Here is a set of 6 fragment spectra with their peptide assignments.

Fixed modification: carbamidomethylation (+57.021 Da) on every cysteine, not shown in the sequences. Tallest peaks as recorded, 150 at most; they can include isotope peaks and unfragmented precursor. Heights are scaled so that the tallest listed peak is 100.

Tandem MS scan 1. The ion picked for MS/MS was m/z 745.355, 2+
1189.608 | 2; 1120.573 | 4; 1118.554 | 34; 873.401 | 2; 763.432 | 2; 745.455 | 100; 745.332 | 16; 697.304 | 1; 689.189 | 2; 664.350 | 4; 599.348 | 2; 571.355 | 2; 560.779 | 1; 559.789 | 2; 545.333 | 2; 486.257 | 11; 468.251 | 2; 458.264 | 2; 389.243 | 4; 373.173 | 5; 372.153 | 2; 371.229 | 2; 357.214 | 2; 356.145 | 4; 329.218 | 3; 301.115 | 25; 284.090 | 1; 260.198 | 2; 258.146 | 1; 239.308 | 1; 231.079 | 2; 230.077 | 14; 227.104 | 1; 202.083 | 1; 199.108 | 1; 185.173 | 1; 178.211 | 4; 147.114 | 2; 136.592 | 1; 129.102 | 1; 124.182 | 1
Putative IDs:
1) NDAAPEEVTSTEVK, probability 0.90
Theoretical neutral mass: 1488.6944 Da
Explained peaks:
147.114 y1
664.350 y6
763.432 y7
1118.554 y10
559.789 y10++
1189.608 y11
230.077 b2
301.115 b3
372.153 b4
129.102 y1-H2O
357.214 y3-H2O
458.264 y4-H2O
284.090 b3-NH3
202.083 a2
199.108 PE-CO internal
227.104 PE internal
356.145 PEE internal
231.079 b2 isotope

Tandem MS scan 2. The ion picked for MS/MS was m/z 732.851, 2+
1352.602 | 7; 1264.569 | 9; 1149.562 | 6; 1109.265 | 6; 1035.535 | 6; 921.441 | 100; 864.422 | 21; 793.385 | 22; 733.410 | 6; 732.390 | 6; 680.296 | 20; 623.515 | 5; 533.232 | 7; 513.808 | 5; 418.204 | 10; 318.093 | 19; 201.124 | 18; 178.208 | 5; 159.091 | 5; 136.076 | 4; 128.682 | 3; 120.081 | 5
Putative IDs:
1) LSDDLGALFDNER, probability 0.99
Theoretical neutral mass: 1463.6892 Da
Explained peaks:
418.204 y3
533.232 y4
680.296 y5
793.385 y6
864.422 y7
921.441 y8
1149.562 y10
1264.569 y11
201.124 b2
318.093 SDD internal
120.081 imm F

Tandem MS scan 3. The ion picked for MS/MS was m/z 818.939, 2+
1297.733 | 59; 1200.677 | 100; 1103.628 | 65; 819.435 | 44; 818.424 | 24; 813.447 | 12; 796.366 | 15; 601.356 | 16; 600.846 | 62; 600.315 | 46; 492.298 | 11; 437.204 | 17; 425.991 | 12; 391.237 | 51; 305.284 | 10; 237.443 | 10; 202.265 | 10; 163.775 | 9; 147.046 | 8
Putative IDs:
1) (-17.03)-QDLPPPGGYKPIPFK, probability 0.90
Theoretical neutral mass: 1635.8661 Da
Explained peaks:
391.237 y3
1103.628 y10
1200.677 y11
600.846 y11++
1297.733 y12
437.204 b4
600.315 PPGGYK internal

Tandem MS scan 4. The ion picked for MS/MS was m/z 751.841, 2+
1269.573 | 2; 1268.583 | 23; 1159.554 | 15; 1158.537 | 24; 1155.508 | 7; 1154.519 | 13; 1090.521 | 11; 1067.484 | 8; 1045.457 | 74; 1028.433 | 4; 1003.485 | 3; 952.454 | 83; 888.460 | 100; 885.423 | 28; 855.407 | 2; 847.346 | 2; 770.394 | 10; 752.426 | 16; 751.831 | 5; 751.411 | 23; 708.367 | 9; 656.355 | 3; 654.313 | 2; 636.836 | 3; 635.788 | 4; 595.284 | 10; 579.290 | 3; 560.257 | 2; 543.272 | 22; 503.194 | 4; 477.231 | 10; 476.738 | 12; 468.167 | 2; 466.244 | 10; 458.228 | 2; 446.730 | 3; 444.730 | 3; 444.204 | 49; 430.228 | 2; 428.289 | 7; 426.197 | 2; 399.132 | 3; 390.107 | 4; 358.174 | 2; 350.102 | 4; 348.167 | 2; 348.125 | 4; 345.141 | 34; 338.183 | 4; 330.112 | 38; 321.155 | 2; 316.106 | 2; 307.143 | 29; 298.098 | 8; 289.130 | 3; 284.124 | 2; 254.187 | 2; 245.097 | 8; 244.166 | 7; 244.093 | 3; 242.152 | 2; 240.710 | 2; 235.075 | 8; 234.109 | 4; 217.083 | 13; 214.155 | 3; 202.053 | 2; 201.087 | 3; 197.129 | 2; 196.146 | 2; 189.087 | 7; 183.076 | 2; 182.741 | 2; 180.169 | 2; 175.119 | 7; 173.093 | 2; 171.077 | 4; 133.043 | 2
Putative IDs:
1) TDQLCDNIVHCK, probability 0.99
Theoretical neutral mass: 1501.6653 Da
Explained peaks:
307.143 y2
444.204 y3
543.272 y4
656.355 y5
770.394 y6
885.423 y7
1045.457 y8
1158.537 y9
217.083 b2
345.141 b3
458.228 b4
1028.433 y8-NH3
1268.583 y10-H2O
189.087 a2
430.228 a4
214.155 QL-CO internal
242.152 QL internal
244.093 DQ internal
298.098 HC internal
390.107 CDN internal
503.194 LCDN internal
133.043 imm C(cam)

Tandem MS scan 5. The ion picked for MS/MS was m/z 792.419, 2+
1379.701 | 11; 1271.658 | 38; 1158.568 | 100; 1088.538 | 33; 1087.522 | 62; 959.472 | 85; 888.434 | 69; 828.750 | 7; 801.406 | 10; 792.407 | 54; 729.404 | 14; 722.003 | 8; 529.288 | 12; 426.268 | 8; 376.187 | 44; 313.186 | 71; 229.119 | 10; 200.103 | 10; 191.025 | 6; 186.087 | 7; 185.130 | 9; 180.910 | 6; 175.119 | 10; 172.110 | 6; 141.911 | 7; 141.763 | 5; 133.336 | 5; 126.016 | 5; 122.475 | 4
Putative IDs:
1) LAQLAQASANSPAWR, probability 0.99
Theoretical neutral mass: 1582.8216 Da
Explained peaks:
175.119 y1
529.288 y4
801.406 y7
888.434 y8
959.472 y9
1087.522 y10
1158.568 y11
1271.658 y12
185.130 b2
313.186 b3
426.268 b4
172.110 AQ-CO internal
186.087 AN internal
200.103 AQ internal

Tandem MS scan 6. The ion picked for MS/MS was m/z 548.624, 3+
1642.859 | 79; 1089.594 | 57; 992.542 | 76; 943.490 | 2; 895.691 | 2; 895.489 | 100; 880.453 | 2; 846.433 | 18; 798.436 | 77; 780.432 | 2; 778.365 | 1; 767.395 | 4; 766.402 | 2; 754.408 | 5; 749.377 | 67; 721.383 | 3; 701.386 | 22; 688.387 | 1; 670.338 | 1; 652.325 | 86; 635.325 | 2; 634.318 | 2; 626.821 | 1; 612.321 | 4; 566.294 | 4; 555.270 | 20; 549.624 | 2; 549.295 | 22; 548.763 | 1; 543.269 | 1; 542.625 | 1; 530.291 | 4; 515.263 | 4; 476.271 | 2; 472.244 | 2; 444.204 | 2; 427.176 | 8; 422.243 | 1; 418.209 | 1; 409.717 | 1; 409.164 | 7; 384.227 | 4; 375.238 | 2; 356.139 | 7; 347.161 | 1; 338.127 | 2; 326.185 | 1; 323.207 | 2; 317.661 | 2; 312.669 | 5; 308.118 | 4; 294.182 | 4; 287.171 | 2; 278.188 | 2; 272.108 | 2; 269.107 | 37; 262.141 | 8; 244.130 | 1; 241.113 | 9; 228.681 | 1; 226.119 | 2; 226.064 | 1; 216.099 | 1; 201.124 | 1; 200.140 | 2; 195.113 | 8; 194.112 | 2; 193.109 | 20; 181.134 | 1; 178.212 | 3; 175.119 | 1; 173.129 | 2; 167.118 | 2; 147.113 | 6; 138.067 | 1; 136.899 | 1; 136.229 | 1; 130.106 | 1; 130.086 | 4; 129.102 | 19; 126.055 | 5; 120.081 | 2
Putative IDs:
1) HMSAKPPPPPQTLDK, probability 0.99
Theoretical neutral mass: 1642.8501 Da
Explained peaks:
147.113 y1
262.141 y2
476.271 y4
701.386 y6
798.436 y7
895.489 y8
992.542 y9
1089.594 y10
688.387 y13++
269.107 b2
356.139 b3
427.176 b4
555.270 b5
652.325 b6
749.377 b7
846.433 b8
943.490 b9
472.244 b9++
635.325 b12++
129.102 y1-H2O
130.086 y1-NH3
244.130 y2-H2O
780.432 y7-H2O
338.127 b3-H2O
409.164 b4-H2O
634.318 b6-H2O
317.661 b6-H2O++
241.113 a2
721.383 a7
542.625 prec-H2O+++
167.118 PP-CO internal
195.113 PP internal
200.140 AK internal
226.119 PQ internal
287.171 SAK internal
323.207 KPP internal
384.227 SAKP internal
418.209 MSAK internal
130.106 y1-H2O isotope

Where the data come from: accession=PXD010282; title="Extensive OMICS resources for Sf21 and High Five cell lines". Species listed for the study: Spodoptera frugiperda and Trichoplusia ni. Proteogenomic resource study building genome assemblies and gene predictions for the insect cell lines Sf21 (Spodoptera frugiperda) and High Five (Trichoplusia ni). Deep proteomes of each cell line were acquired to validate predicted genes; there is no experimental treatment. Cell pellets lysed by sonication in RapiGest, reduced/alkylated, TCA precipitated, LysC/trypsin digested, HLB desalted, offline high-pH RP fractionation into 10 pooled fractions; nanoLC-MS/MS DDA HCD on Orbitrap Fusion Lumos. The peptides come from proteins digested with trypsin. Where isotope peaks gave a fragment's charge, it was converted to its singly charged m/z.